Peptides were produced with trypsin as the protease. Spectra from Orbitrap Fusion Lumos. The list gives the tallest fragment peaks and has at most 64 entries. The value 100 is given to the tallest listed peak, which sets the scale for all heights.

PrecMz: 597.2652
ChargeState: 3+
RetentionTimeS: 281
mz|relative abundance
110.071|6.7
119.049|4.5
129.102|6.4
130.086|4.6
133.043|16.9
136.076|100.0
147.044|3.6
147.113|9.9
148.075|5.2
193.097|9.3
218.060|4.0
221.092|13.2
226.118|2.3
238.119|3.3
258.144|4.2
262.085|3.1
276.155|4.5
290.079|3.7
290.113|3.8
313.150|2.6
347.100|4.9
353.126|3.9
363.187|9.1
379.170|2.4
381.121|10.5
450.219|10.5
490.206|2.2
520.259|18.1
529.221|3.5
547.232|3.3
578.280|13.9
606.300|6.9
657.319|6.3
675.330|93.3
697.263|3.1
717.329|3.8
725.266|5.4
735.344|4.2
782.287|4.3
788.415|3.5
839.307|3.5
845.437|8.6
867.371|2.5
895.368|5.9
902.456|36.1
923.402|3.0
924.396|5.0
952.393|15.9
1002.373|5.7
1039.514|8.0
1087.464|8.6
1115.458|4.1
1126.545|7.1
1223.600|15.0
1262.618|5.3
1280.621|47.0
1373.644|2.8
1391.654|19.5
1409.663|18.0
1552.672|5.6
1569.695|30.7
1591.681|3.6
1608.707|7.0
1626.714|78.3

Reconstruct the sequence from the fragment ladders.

The precursor ion at m/z 597.2652 carries charge 3+, so its neutral mass is 1788.774 Da.

The y series is read from the C-terminus and starts from water plus a proton (19.018):
y1 147.113: +128.095 = K
y2 276.155: +129.042 = E
y3 363.187: +87.032 = S
y4 450.219: +87.032 = S
y 578.280: +128.061 = perhaps Q, or A + G (order unknown)
y 675.330: +97.050 = P
y 788.415: +113.085 = L/I
y 845.437: +57.022 = G
y 902.456: +57.019 = G
y 1039.514: +137.058 = H
y 1126.545: +87.031 = S
y 1223.600: +97.055 = P
y 1280.621: +57.021 = G
y 1409.663: +129.042 = E
y 1569.695: +160.032 = C(+57.02)
y 1626.714: +57.019 = G
Last y ion to whole peptide (MH+): 163.07 = Y

The b series is read from the N-terminus and starts from a proton (1.007):
b2 221.092: +220.085 = perhaps G + Y (order unknown)
b3 381.121: +160.029 = C(+57.02)
b 1002.373: +621.252 = a gap that this step does not resolve
b 1115.458: +113.085 = L/I

So far the sequence reads YGC(+57.02)EGPSHGGLP[gap 128.061]SSEK, with masses in place of the unread parts. L = Leu or Ile.

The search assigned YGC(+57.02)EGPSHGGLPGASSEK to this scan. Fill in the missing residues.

The gap of 128.061 is GA, calculated 128.059.
Its calculated mass is 1788.774 Da, and the precursor gives 1788.774.

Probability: 0.99
What each peak is: [(110.071, "Imm-H"), (129.102, "y1-H2O"), (130.086, "y1-NH3"), (133.043, "Imm-C(cam)"), (136.076, "Imm-Y"), (147.113, "y1"), (193.097, "a2"), (218.060, "int. GC(+57.02)"), (221.092, "b2"), (226.118, "int. PGA"), (258.144, "y2-H2O"), (262.085, "int. C(+57.02)E-CO"), (276.155, "y2"), (290.079, "int. C(+57.02)E"), (313.150, "int. PGAS"), (347.100, "int. GC(+57.02)E"), (353.126, "a3"), (363.187, "y3"), (379.170, "int. GPSH"), (381.121, "b3"), (450.219, "y4"), (520.259, "y11++"), (529.221, "int. PGASSE"), (578.280, "y6"), (657.319, "y7-H2O"), (675.330, "y7"), (788.415, "y8"), (845.437, "y9"), (902.456, "y10"), (1002.373, "b10"), (1039.514, "y11"), (1087.464, "a11"), (1115.458, "b11"), (1126.545, "y12"), (1223.600, "y13"), (1262.618, "y14-H2O"), (1280.621, "y14"), (1391.654, "y15-H2O"), (1409.663, "y15"), (1552.672, "y16-NH3"), (1569.695, "y16"), (1608.707, "y17-H2O"), (1626.714, "y17")]